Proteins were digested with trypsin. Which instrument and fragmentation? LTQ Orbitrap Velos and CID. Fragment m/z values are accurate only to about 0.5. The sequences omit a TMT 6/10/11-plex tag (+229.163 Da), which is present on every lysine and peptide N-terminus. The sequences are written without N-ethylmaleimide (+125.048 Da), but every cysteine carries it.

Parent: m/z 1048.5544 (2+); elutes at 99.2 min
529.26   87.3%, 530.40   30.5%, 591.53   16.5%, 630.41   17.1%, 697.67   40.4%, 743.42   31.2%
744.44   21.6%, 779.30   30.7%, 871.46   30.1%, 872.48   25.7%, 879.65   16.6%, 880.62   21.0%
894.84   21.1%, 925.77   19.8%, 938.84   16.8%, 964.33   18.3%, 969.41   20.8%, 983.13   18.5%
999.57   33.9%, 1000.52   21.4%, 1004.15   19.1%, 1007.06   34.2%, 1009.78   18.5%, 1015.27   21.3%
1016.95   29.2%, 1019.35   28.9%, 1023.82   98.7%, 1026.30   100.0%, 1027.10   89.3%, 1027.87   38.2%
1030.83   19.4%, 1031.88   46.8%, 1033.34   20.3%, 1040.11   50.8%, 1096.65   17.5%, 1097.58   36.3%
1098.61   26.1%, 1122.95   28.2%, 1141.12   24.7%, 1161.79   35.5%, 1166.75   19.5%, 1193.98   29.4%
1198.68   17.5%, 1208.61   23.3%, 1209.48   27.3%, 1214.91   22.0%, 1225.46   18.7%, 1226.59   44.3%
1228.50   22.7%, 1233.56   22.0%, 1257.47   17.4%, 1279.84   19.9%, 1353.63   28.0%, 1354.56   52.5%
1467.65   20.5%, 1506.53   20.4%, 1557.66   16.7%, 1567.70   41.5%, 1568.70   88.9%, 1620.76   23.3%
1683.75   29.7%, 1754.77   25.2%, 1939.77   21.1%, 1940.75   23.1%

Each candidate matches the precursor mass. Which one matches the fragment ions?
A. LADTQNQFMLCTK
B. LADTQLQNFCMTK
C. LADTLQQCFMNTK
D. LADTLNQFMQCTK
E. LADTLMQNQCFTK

C
b and y ion matches: 6 for A, 8 for B, 10 for C, 6 for D and 5 for E.

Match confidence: 99%
Labelled peaks: 529.26 b3, 1567.70 y10, 1097.58 y6, 999.57 b7, 743.42 b5, 530.40 b3 iso1, 871.46 b6, 1353.63 y8, 1209.48 b8-H2O, 1098.61 y6 iso1, 1208.61 y7-NH3, 1000.52 b7 iso1, 1225.46 y7, 630.41 b4, 591.53 y3